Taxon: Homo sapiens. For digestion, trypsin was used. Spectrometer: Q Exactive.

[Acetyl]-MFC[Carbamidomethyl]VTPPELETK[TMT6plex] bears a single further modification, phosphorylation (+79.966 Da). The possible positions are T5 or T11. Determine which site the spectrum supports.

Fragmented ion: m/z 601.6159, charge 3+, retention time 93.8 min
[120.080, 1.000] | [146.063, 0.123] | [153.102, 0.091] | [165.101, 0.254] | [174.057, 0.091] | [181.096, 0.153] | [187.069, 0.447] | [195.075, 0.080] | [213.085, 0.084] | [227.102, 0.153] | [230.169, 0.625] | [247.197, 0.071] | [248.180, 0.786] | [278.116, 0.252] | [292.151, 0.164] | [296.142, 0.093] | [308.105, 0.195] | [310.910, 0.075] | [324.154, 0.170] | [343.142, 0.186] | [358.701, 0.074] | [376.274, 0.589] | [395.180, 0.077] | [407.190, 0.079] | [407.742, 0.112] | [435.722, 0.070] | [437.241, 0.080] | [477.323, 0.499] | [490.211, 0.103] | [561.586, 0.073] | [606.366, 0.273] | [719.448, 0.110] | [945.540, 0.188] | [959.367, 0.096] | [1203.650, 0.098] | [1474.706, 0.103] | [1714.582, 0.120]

The site is T5, that is, [Acetyl]-MFC[Carbamidomethyl]VT[Phospho]PPELETK[TMT6plex]. Checked against y2 at 477.323, y3 at 606.366 and y6 at 945.540: T5 fits, no fit for T11.

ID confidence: confident, 99%
Ions assigned: 120.080 F immonium | 146.063 a1 | 174.057 b1 | 230.169 whole tag | 324.154 int(PPE) | 376.274 y1 | 437.241 int(PPEL) | 477.323 y2 | 606.366 y3 | 719.448 y4 | 945.540 y6